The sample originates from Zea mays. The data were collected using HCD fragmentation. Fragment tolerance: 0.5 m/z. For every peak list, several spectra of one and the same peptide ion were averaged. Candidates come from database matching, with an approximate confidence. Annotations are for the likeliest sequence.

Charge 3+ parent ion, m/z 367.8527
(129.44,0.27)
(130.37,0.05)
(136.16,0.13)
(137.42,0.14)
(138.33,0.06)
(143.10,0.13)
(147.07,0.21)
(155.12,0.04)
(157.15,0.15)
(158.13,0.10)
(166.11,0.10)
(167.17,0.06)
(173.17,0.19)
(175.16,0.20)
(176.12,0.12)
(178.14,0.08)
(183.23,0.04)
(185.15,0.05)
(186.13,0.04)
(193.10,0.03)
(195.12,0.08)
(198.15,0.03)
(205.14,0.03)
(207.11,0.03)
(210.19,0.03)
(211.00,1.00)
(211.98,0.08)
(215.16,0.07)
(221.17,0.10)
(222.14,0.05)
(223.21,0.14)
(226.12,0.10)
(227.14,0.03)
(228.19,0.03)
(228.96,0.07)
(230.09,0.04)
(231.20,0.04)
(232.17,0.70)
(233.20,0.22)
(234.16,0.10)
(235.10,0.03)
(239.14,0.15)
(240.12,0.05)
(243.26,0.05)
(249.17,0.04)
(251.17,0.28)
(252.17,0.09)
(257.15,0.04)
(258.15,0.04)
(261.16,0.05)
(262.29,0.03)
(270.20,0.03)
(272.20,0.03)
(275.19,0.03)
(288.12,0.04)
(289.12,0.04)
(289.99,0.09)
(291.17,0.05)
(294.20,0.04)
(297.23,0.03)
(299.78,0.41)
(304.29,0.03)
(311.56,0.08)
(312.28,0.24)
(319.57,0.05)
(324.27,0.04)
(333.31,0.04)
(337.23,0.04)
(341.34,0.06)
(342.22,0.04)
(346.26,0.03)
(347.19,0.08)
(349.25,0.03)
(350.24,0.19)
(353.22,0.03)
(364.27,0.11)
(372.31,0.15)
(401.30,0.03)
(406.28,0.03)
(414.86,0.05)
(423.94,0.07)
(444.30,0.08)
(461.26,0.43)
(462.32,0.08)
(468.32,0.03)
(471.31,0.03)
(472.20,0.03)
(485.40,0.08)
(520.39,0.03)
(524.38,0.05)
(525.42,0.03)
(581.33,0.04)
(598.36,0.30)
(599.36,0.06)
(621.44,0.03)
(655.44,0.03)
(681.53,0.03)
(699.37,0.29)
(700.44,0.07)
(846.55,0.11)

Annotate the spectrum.
| m/z | ion |
|---|---|
| 175.16 | y1 +R |
| 232.17 | y2 +G |
| 347.19 | y3 +D |
| 461.26 | y4 +N |
| 598.36 | y5 +H |
| 299.78 | y5^2 |
| 699.37 | y6 +T |
| 350.24 | y6^2 |
| 846.55 | y7 +F |
| 143.10 | b2 +AA |
| 157.15 | y1-18 |
| 312.28 | b6-18^2 |
| 462.32 | y4 M+1 |
| 599.36 | y5 M+1 |
| 700.44 | y6 M+1 |

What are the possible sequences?
AALFTHNDGR 0.99

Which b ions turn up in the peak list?
b2.

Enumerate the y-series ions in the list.
y1, y2, y3, y4, y5, y6 and y7.

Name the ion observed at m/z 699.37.
Ion y6 is the peak at m/z 699.37: the last 6 residues (THNDGR), charge 1+.